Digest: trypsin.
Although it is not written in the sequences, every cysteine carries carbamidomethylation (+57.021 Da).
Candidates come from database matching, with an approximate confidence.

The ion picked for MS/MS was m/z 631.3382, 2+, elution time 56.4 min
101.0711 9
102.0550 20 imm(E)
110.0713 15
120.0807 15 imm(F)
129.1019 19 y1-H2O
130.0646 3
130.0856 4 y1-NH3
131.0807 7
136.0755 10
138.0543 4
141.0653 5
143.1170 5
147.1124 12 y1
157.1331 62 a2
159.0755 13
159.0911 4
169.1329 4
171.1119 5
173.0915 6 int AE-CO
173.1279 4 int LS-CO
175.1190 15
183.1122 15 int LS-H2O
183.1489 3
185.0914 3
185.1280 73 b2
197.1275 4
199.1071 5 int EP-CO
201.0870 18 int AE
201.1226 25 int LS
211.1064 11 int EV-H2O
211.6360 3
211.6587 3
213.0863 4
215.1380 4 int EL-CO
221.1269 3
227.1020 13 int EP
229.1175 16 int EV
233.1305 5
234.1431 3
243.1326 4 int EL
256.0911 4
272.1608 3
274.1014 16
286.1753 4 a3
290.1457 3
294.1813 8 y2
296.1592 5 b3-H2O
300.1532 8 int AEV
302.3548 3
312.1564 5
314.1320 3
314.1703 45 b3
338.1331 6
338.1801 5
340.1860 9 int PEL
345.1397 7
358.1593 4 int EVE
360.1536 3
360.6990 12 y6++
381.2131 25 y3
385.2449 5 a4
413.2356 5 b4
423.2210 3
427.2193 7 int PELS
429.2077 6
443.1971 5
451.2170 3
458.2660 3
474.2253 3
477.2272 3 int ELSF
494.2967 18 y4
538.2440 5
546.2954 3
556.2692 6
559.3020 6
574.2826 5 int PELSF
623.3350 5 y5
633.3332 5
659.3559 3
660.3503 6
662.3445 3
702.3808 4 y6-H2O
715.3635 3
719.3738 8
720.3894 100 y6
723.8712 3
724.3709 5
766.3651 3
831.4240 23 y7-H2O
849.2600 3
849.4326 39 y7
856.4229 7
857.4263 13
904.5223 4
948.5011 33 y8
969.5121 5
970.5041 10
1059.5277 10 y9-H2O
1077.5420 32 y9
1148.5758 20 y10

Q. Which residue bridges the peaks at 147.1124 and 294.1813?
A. The gap comes to 147.0689. The residue that fits is phenylalanine (F), residue mass 147.0684.

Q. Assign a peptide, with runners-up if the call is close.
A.
- LAEVEPELSFK	near certain, 99%
Likely co-fragmented peptide: TGDAVETFVLHSSSPSVR, charge 3, m/z 630.32; its peaks: b2 159.08, y1 175.12, b3 274.10, b4 345.14, y4 458.27, y7 719.37, y8 856.42, y9 969.51